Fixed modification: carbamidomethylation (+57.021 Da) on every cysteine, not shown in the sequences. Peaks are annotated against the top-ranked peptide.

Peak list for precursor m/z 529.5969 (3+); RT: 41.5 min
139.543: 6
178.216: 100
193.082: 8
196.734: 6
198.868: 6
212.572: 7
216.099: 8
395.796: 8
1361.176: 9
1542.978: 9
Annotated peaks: 193.082 (y2); 216.099 (b2)
Peptide: SQAQQPQK[GG]EAALSS
Estimated confidence: 60%
Not ruled out: none of these 40%

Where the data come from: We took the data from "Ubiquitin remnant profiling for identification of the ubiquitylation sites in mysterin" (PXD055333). The sample derives from Homo sapiens. Proteolysis was carried out with trypsin. The mass spectrometer used was Orbitrap Fusion Lumos, with HCD as the fragmentation method.